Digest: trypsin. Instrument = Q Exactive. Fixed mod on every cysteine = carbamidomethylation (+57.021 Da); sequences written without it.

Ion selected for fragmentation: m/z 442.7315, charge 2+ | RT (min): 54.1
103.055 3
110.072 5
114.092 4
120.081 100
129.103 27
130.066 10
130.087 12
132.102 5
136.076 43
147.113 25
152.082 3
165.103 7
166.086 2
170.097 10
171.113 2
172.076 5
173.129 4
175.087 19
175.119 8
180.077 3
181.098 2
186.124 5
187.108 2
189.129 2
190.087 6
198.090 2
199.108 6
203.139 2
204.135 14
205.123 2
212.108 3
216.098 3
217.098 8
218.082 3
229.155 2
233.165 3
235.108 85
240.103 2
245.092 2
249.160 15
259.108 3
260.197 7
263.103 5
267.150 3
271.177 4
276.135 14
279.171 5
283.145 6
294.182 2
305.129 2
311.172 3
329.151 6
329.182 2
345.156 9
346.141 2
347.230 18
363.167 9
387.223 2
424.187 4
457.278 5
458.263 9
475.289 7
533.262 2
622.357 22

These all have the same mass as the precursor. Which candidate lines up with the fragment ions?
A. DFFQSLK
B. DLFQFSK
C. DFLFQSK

Answer A: DFFQSLK.

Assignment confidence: 0.99
Peak annotations:
120.081: F immonium
129.103: y1-H2O
130.087: y1-NH3
147.113: y1
216.098: internal-QS
235.108: a2
245.092: b2-H2O
260.197: y2
263.103: b2
276.135: internal-FQ
311.172: internal-QSL-H2O
329.182: internal-QSL
345.156: internal-FQS-H2O
347.230: y3
363.167: internal-FQS
457.278: y4-H2O
458.263: y4-NH3
475.289: y4
622.357: y5